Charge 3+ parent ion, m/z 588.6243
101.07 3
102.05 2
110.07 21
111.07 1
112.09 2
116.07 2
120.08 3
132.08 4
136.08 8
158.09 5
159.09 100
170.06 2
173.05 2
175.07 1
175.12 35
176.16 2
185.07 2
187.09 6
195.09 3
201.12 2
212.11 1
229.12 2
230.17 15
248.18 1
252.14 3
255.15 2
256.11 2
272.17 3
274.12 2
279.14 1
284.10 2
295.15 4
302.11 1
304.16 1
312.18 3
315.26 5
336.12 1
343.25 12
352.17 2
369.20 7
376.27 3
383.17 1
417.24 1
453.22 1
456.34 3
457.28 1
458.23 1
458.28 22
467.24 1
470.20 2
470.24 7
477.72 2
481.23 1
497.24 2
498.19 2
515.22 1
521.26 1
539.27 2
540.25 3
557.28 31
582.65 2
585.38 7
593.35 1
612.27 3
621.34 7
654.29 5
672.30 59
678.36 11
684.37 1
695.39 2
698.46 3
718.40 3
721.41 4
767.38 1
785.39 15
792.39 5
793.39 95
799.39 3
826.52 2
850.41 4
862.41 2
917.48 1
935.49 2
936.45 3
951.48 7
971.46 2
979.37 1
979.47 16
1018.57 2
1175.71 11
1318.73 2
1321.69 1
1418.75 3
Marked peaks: [(159.09, "W immonium"), (793.39, "b5"), (672.30, "y6"), (175.12, "y1"), (557.28, "y5"), (458.28, "b2"), (110.07, "H immonium"), (979.47, "b6"), (230.17, "intact tag"), (785.39, "y7"), (343.25, "b1"), (678.36, "b4"), (136.08, "Y immonium"), (470.24, "y4"), (369.20, "y3"), (951.48, "a6"), (621.34, "b3"), (315.26, "a1"), (654.29, "y6-H2O"), (158.09, "y1-NH3"), (295.15, "y2-NH3"), (195.09, "internal GH"), (312.18, "y2"), (540.25, "y5-NH3"), (201.12, "internal ID-CO"), (229.12, "internal ID"), (539.27, "y5-H2O"), (352.17, "y3-NH3"), (274.12, "internal DW-CO"), (112.09, "R-NH3 immonium"), (971.46, "y8"), (173.05, "internal GD"), (477.72, "y8-NH3(2+)"), (302.11, "internal DW"), (593.35, "a3"), (453.22, "y4-NH3"), (767.38, "y7-H2O"), (279.14, "y5(2+)"), (383.17, "internal STGH"), (336.12, "internal DYG")]
Best match: [+229.1629]-IDYGDWIDSTGHR - firm
Chemical formula: C75[13C]4H115N20[15N]O25; Monoisotopic mass: 1762.8478 Da; Precursor mass error: +1.9 ppm; Share of listed intensity explained: 80%; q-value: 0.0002; Protein: Uncharacterized protein (NEMVEDRAFT_v1g243799, A7S9P5); Residues: 122-134; Protein's organism: Nematostella vectensis

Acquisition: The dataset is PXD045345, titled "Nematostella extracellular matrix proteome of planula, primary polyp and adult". Material from Nematostella vectensis was analysed. Experimental condition: material: decellularized mesoglea (extracellular matrix). The sample was digested using trypsin. Instrument = Q Exactive.